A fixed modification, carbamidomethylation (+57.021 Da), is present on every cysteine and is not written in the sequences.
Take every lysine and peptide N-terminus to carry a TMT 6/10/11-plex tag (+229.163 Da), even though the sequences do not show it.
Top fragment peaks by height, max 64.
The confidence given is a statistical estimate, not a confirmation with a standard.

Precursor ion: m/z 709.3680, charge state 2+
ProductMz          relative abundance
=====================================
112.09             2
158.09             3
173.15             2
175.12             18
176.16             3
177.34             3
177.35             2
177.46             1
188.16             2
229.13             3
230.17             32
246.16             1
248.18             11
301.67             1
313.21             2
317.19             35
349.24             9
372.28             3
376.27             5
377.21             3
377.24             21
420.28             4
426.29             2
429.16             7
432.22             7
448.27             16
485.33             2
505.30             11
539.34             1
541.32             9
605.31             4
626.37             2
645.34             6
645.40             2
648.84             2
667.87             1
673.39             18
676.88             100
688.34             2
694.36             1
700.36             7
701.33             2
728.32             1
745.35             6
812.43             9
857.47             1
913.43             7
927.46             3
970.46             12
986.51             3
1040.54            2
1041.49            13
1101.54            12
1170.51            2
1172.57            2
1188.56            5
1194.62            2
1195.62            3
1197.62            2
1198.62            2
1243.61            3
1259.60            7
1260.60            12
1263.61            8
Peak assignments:
- 112.09: R-NH3 immonium
- 158.09: y(1)-NH3
- 175.12: y(1)
- 229.13: y(2)-NH3
- 230.17: intact tag
- 246.16: y(2)
- 317.19: y(3)
- 349.24: a(1)
- 377.24: b(1)
- 420.28: a(2)
- 429.16: internal PSED
- 432.22: y(4)
- 448.27: b(2)
- 505.30: b(3)
- 673.39: b(5)
- 700.36: precursor-H2O++
- 728.32: y(7)-NH3
- 745.35: y(7)
- 857.47: b(7)
- 913.43: y(9)
- 970.46: y(10)
- 986.51: b(8)
- 1041.49: y(11)
- 1101.54: b(9)
- 1172.57: b(10)
- 1243.61: b(11)
Sequences that fit:
* FAGPAPSEDAAR, 99%
Molecular formula: C59[13C]4H97N16[15N]O20
Theoretical neutral mass: 1416.7200 Da
Error: +1.0 ppm
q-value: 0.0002
Order not fixed by the main ion series: P4-A5, P6-S7

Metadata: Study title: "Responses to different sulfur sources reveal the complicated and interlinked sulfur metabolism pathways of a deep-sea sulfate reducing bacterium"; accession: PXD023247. The sample under study is from Oceanidesulfovibrio marinus. Sample conditions: run type: fraction series; strain: CS1; material: cells. Proteins were subjected to digestion with trypsin. The measurements used Q Exactive Plus as the mass spectrometer and HCD for fragmentation.